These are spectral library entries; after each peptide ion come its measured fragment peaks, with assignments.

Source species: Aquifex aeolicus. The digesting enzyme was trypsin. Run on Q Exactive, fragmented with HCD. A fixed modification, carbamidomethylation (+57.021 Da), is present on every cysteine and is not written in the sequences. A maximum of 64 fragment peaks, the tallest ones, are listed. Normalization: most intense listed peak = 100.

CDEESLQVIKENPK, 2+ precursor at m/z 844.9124
178.0629  21, 244.1652  100 y2, 271.8455  25, 276.0663  33 b2, 358.2085  26 y3, 385.4789  24
405.1067  50 b3, 421.4127  25, 606.2664  24, 615.3448  60 y5, 684.9325  25, 728.4160  47
828.1473  30, 836.3978  46 prec-NH3++, 955.5547  44 y8, 1068.6277  38, 1246.5261  29, 1369.4943  29
Conf.: 99%

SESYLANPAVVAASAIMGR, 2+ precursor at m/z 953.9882
187.1436  3, 189.0848  1 a2, 215.1387  3, 217.0813  6 b2, 223.1073  2 SY-CO internal, 232.1403  2 y2
249.1591  1 YL-CO internal, 251.1017  4 SY internal, 268.1656  2 PAV internal, 277.1537  2 YL internal, 286.1028  8 b3-H2O, 299.1707  2 LAN internal
304.1129  7 b3, 346.1786  2, 362.1342  2, 363.1800  3 y3, 364.1859  5 SYL internal, 382.2104  1 NPAV internal
417.2117  3, 421.1701  4, 435.2256  2 SYLA internal, 439.1812  3 a4, 449.1656  11 b4-H2O, 467.1760  4 b4
476.2656  2 y4, 519.1700  2, 520.2019  2, 534.2552  1, 544.2403  1, 547.3076  2
552.2613  4 a5, 562.2498  6 b5-H2O, 571.8235  2 y12++, 580.2603  4 b5, 615.2771  2, 623.2980  2 a6
632.2537  2, 633.2854  6 b6-H2O, 634.3377  5 y6, 651.2951  4 b6, 667.3836  2, 705.3708  7 y7
720.3187  3, 730.3003  3, 743.3417  1, 747.3274  2 b7-H2O, 748.3138  6 b7-NH3, 765.3378  2 b7
776.4065  16 y8, 875.4745  23 y9, 916.4033  1 b9-NH3, 974.5438  9 y10, 1017.4908  1, 1032.4958  1 b10
1045.5798  8 y11, 1130.5789  1, 1142.6322  100 y12, 1150.5973  2, 1220.6256  2, 1221.6361  2
1256.6752  38 y13, 1327.7122  32 y14, 1338.6819  2, 1440.7959  9 y15
Conf.: 99%

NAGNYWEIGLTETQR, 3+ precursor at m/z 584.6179
155.0818  11, 157.1344  16, 158.0921  20 a2, 159.0918  17 immonium W, 159.1127  46, 169.1333  11
171.1135  15 IG internal, 173.1285  12, 175.1188  32 y1, 183.1497  17, 197.1292  23 LT-H2O internal, 199.1803  33
215.1387  33 LT internal, 227.1759  13, 228.1347  16, 243.1324  15 EI internal, 260.1968  12, 404.2268  25 y3
520.2163  15 b5, 533.2673  26 y4, 549.8256  14, 559.2314  14, 634.3159  75 y5, 635.3337  14
636.3419  23, 637.3472  26, 694.3406  23, 702.3706  15, 747.4014  28 y6, 759.4026  16
786.4276  16, 793.4159  25, 802.3547  15, 804.4218  100 y7, 835.3409  19 b7, 847.4888  27
869.9031  16, 917.5032  30 y8, 1054.5326  13, 1097.6349  18, 1264.6274  14, 1311.9054  13
Conf.: 99%

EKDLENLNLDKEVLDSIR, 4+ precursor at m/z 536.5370
167.0556  13, 171.1488  6, 175.1189  10 y1, 183.1125  5 SI-H2O internal, 185.1651  7, 199.1805  9
200.1394  16 NL-CO internal, 201.1233  6 SI internal, 223.0630  4, 226.1184  5, 227.1745  5, 228.1344  10 NL internal
229.1184  8 DL internal, 239.0943  7, 240.1338  15 b2-H2O, 244.1291  6 KD internal, 245.0766  4, 258.1443  4 b2
281.0499  9, 288.2024  5 y2, 299.0614  100, 355.1613  10 b3-H2O, 357.2145  4 KDL internal, 359.0275  13
373.1719  6 b3, 375.2345  40 y3, 415.0359  31, 466.1916  4, 468.2455  14 b4-H2O, 472.2511  6 y4-H2O
480.2818  9 y8++, 486.2594  8 b4, 490.2616  66 y4, 503.1074  15, 583.2797  5, 585.3314  8 y5-H2O
594.3358  16 y10++, 597.2933  8 b5-H2O, 599.3253  5, 603.3464  36 y5, 615.2943  4 b5, 639.8224  8
642.8415  6 y11-NH3++, 651.3557  33 y11++, 656.8410  6 b11++, 694.3066  8, 696.3656  4, 699.3707  5
702.4158  24 y6, 707.8986  5 y12++, 711.3307  10 b6-H2O, 712.3188  12 b6-NH3, 712.8675  5, 721.3616  4 b12++
721.8685  4 b12++ isotope, 729.3395  18 b6, 756.9071  4, 813.4445  6 y7-H2O, 824.4189  4 b7-H2O, 831.4562  27 y7
842.4233  5 b7, 959.5484  7 y8, 960.5356  4, 1074.5770  12 y9
Conf.: 99%